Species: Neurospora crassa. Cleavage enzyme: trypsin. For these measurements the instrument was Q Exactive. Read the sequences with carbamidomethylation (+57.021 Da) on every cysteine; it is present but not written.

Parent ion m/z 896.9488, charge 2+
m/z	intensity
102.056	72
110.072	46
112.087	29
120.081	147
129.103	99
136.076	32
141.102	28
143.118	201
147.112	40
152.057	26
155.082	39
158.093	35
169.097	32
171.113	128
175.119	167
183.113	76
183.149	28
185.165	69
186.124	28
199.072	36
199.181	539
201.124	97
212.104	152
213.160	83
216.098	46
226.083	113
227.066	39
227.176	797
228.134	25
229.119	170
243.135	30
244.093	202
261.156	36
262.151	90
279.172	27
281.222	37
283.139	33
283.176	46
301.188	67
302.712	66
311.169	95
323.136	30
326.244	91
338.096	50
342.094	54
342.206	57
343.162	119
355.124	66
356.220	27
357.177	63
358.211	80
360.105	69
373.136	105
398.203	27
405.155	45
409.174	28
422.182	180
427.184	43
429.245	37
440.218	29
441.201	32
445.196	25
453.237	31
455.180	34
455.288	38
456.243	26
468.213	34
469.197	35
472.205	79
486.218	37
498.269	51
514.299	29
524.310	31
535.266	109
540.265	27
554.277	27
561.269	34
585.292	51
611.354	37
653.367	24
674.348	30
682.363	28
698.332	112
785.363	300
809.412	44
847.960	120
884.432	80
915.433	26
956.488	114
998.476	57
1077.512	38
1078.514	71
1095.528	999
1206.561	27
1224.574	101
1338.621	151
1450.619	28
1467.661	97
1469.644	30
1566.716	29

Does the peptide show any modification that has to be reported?
None.

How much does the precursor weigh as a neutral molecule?
Applying (m/z − 1.00728) × 2 yields 1791.883 Da.

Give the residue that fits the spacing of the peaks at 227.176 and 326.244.
Difference 99.068, in line with valine (V) (residue mass 99.068).

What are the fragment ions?
- imm. E, 102.056
- imm. R-17, 112.087
- imm. Y, 136.076
- y1-17, 158.093
- y1, 175.119
- internal LV-28, 185.165
- a2, 199.181
- internal VE-28, 201.124
- internal PN, 212.104
- internal LV, 213.160
- internal EN-28, 216.098
- internal EN-18, 226.083
- b2, 227.176
- internal VE, 229.119
- internal EN, 244.093
- y2, 262.151
- b3, 326.244
- internal LVE, 342.206
- internal VEN, 343.162
- internal ENE-18, 355.124
- internal ENE, 373.136
- internal PNVS, 398.203
- y3-17, 405.155
- y3, 422.182
- internal EPNV, 440.218
- b4, 455.288
- internal LVEN, 456.243
- internal VENE, 472.205
- y4, 535.266
- internal PNVSY, 561.269
- internal PNVSYI, 674.348
- y5, 698.332
- y6, 785.363
- y7, 884.432
- y8, 998.476
- y9-18, 1077.512
- y9-17, 1078.514
- y9, 1095.528
- y10-18, 1206.561
- y10, 1224.574
- y11, 1338.621
- y12-17, 1450.619
- y12, 1467.661
- y13, 1566.716

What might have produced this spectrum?
1. ILVENEPNVSYICSR	0.99

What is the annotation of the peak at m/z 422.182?
The peak at m/z 422.182 is the ion y3, which here means the last 3 residues (CSR), charge 1+.

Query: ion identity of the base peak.
The ion y9 accounts for m/z 1095.528: the last 9 residues (PNVSYICSR), charge 1+.

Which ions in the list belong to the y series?
y1, y2, y3, y4, y5, y6, y7, y8, y9, y10, y11, y12 and y13.